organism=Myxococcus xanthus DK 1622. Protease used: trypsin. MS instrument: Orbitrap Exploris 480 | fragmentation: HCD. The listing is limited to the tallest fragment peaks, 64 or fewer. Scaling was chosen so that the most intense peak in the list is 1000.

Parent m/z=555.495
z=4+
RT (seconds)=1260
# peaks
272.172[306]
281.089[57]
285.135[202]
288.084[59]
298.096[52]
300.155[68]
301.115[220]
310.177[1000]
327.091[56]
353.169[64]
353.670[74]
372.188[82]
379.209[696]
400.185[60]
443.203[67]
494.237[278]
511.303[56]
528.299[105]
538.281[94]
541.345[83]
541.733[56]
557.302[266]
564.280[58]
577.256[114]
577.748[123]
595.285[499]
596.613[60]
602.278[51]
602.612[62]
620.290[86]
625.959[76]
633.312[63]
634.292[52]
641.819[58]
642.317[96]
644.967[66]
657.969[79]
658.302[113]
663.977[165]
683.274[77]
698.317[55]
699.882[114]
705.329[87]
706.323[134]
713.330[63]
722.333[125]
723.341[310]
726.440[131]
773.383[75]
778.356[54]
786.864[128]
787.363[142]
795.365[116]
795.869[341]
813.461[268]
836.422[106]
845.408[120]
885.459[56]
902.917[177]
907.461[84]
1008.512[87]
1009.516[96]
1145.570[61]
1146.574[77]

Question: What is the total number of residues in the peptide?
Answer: Its length is 20 residues.

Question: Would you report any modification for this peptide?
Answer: Yes, this peptide carries carbamidomethylation on C9.

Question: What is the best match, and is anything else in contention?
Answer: DDGGADVFC(cam)HHTAIQTDGFR
ID confidence: almost certain
Competing matches: none in contention

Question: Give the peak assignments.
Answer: b3 288.084 | internal-DGGA 301.115 | b4-H2O 327.091 | y6-H2O++ 353.169 | y3 379.209 | y4 494.237 | y10-H2O++ 564.280 | y5 595.285 | y11-NH3++ 633.312 | y11++ 641.819 | b13-H2O++ 683.274 | y6-H2O 705.329 | y6-NH3 706.323 | y6 723.341 | y13++ 795.365 | y7 836.422 | y8 907.461 | y9 1008.512 | y9 13C 1009.516 | y10 1145.570 | y10 13C 1146.574

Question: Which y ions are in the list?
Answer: y3, y4, y5, y6, y7, y8, y9, y10, y11 and y13.